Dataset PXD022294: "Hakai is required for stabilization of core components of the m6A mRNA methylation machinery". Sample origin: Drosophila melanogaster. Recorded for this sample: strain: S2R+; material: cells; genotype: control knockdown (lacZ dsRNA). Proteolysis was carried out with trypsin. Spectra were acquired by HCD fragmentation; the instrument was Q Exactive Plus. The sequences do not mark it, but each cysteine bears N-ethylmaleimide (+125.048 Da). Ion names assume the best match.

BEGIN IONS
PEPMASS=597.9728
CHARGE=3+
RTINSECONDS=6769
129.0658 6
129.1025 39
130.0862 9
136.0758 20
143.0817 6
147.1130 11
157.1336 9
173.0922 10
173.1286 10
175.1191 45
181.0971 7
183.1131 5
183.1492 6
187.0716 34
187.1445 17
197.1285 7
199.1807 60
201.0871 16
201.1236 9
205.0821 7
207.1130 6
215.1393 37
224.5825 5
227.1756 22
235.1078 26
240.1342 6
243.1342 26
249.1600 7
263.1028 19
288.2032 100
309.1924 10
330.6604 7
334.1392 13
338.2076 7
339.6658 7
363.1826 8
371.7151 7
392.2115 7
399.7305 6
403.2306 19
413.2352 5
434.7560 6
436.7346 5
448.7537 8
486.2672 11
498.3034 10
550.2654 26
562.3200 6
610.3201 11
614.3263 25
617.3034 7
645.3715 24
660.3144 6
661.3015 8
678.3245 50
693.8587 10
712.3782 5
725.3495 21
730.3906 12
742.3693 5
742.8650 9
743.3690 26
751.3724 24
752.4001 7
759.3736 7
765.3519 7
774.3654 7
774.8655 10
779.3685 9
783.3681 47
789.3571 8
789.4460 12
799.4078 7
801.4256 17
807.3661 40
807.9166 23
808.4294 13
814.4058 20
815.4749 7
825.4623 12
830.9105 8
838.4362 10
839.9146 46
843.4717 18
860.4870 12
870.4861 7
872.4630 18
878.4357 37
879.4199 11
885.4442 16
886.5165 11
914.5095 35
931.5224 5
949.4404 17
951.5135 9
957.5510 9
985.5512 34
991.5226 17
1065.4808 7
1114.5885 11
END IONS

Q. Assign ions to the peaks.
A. int AA = 143.08; int TA = 173.09; y1 = 175.12; a2 = 199.18; int AE = 201.09; b2 = 227.18; y2 = 288.20; y5-H2O++ = 330.66; y5++ = 339.67; b6++ = 371.72; y3 = 403.23; b7-H2O++ = 413.24; b8-H2O++ = 448.75; y4-CH4SO = 486.27; b4 = 498.30; y4 = 550.27; y5-CH4SO = 614.33; b5 = 645.37; y5-H2O = 660.31; y5-NH3 = 661.30; y5 = 678.32; y6-CH4SO = 743.37; y13-CH4SO++ = 751.37; y13-H2O++ = 774.37; y13-NH3++ = 774.87; y13++ = 783.37; y6-H2O = 789.36; y6 = 807.37; y14-CH4SO++ = 807.92; y7-CH4SO = 814.41; a7 = 815.47; b7-H2O = 825.46; y14-H2O++ = 830.91; y14++ = 839.91; b7 = 843.47; y8-CH4SO = 885.44; a8 = 886.52; b8 = 914.51; y8 = 949.44; a9 = 957.55; b9 = 985.55; b10 = 1114.59

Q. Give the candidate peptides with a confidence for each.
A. ILDRFPTAAEQM[+15.9949]DIR (secure)